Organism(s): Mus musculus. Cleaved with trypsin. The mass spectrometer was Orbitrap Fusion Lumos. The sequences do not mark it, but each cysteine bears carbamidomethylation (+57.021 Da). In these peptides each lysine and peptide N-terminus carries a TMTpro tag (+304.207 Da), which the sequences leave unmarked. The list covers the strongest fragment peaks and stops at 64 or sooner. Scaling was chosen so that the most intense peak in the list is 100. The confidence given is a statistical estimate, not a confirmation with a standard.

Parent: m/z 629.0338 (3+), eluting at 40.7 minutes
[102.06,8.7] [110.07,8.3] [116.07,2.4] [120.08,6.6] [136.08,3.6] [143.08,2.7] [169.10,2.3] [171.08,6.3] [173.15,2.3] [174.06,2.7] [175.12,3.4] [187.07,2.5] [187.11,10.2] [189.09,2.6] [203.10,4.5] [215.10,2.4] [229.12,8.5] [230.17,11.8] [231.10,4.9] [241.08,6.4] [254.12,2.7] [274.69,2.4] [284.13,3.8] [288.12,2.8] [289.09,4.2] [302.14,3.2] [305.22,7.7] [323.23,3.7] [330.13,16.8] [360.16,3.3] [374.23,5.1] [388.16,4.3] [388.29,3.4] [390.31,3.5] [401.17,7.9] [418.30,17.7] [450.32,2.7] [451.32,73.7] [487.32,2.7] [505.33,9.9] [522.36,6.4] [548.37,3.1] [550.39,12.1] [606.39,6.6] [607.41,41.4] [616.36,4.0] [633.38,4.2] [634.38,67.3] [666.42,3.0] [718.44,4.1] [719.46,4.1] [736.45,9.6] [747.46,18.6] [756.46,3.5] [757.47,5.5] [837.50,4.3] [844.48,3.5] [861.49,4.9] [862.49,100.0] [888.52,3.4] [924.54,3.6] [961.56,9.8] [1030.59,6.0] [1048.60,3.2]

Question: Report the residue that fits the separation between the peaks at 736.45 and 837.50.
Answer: They sit 101.05 apart, and that matches threonine (T) (residue mass 101.05).

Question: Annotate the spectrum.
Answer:
| m/z | ion |
|---|---|
| 451.32 | y1 |
| 550.39 | y2 |
| 607.41 | y3 |
| 736.45 | y4 |
| 837.50 | y5 |
| 924.54 | y6 |
| 418.30 | b1 |
| 505.33 | b2 |
| 634.38 | b3 |
| 747.46 | b4 |
| 862.49 | b5 |
| 961.56 | b6 |
| 1048.60 | b7 |
| 718.44 | y4-H2O |
| 487.32 | b2-H2O |
| 616.36 | b3-H2O |
| 844.48 | b5-H2O |
| 1030.59 | b7-H2O |
| 390.31 | a1 |
| 719.46 | a4 |
| 169.10 | int(VS-H2O) |
| 171.08 | int(ST-H2O) |
| 187.07 | int(EG) |
| 187.11 | int(VS) |
| 189.09 | int(ST) |
| 203.10 | int(TE-CO) |
| 215.10 | int(DV) |
| 229.12 | int(ID) |
| 231.10 | int(TE) |
| 284.13 | int(DVS-H2O) |
| 288.12 | int(TEG) |
| 302.14 | int(DVS) |
| 102.06 | imm(E) |
| 305.22 | cleaved tag |

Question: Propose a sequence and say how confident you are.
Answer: LSEIDVSTEGVK [0.99]

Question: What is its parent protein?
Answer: EF-hand domain-containing protein D2 (Efhd2, Q9D8Y0), residues 177 to 188.

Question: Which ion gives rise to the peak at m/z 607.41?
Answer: m/z 607.41 is assigned as y3, that is, the last 3 residues (GVK), charge 1+.

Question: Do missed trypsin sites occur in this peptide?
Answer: Missed sites: 0.

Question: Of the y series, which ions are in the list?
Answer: y1, y2, y3, y4, y5 and y6.